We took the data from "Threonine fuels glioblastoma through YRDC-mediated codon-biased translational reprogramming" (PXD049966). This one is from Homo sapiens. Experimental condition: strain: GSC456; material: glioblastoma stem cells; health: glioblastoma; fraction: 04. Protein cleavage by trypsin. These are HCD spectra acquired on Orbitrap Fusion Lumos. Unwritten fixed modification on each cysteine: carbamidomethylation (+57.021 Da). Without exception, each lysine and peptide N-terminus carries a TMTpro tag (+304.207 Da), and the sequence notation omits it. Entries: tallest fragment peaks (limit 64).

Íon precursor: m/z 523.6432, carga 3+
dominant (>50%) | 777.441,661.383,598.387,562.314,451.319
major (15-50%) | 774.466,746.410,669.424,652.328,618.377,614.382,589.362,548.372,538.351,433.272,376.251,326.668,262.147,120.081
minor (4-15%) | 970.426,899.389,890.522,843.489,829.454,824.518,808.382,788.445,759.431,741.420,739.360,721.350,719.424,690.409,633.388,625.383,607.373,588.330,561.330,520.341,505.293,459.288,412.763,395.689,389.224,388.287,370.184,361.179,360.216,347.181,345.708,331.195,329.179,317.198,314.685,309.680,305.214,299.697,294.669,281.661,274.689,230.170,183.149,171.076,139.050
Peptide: EALTSTNPK, probability 95%
PTMs: only the fixed ones
Formula: C56[13C]14H119N13[15N]4O22
Mass error: +0.7 ppm
Intensity explained: 20%
Bonds covered: 5 of 8
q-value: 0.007
Order not fixed by the main ion series: E1-A2, S5-N7
Fragment matches:
m/z 451.32: y1
m/z 548.37: y2
m/z 618.38: b3
m/z 274.69: y2^2
m/z 505.29: b2
m/z 305.21: intact tag
m/z 719.42: b4
m/z 788.45: b5-H2O